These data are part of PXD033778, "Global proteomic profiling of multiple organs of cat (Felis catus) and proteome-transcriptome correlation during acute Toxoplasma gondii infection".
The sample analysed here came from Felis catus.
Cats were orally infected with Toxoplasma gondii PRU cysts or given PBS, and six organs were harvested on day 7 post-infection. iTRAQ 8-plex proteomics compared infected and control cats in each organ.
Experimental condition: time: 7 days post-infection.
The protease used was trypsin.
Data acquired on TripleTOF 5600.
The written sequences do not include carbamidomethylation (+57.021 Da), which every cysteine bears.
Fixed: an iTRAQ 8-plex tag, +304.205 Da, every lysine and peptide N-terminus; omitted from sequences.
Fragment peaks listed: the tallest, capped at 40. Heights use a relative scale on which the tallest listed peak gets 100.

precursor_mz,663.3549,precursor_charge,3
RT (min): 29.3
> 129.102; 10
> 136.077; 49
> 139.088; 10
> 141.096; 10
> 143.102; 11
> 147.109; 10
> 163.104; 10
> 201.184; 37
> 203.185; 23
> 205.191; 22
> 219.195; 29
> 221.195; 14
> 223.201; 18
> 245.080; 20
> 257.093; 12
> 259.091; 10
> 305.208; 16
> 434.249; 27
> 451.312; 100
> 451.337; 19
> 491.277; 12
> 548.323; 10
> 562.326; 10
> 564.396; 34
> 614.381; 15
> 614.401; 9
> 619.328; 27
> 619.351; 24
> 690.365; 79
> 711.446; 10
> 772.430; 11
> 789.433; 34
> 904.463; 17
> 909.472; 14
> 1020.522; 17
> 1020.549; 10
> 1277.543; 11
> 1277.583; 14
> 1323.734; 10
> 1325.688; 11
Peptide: EGAGAVDEEDFIK
Certainty: high, 90%
Formula: C73[13C]14H138N20[15N]2O30 | Calculated mass: 1987.0360 Da | Error: +3.5 ppm | Share of listed intensity explained: 44% | Bond coverage: 9 of 12 | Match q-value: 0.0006 | Protein: TOG domain-containing protein (CLASP1, A0ABI7WNB6) | Location: 292-304 | Species: Felis catus | Order taken from the database: A3-G4, E8-D10
Assignments: y1 (451.312), b5 (690.365), b6 (789.433), y2 (564.396), b4 (619.328), b1 (434.249), b7 (904.463), tag ion (305.208), b10 (1277.583), b2 (491.277), int(EE) (259.091)